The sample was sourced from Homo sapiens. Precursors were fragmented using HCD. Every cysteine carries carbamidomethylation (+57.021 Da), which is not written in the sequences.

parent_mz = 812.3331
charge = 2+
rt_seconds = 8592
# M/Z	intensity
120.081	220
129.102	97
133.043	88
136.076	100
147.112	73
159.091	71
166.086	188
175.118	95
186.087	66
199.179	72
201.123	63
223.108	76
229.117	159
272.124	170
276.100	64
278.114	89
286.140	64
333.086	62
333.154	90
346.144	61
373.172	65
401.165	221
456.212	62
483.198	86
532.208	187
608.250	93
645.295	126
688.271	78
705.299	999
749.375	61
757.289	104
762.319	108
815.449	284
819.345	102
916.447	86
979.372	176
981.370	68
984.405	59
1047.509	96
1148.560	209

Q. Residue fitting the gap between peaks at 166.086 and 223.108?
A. The distance between the peaks is 57.022, which fits the residue mass of glycine (G), 57.021.

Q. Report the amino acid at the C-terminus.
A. F, that is, phenylalanine.

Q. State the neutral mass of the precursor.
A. With 1.00728 as the proton mass, (m/z − 1.00728) × 2 = 1622.652 Da.

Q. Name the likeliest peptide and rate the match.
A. GDVEMLCGGPPCQGF
Certainty: confident, 99%
Next best: none

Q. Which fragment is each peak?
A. 120.081 is immonium F | 133.043 is immonium C(cam) | 166.086 is y1 | 186.087 is int. QG | 201.123 is int. VE-CO | 223.108 is y2 | 229.117 is int. VE | 272.124 is b3 | 333.154 is y3-H2O | 373.172 is a4 | 401.165 is b4 | 483.198 is int. PPCQ | 532.208 is b5 | 608.250 is y5 | 645.295 is b6 | 688.271 is y6-NH3 | 705.299 is y6 | 762.319 is y7 | 819.345 is y8 | 979.372 is y9

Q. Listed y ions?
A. y1, y2, y5, y6, y7, y8 and y9.

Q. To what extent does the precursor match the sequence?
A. Theory gives m/z 812.3336; the error is then -0.7 ppm.

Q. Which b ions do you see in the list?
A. b3, b4, b5 and b6.

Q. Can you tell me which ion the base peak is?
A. m/z 705.299 represents y6, namely the last 6 residues (PPCQGF), charge 1+.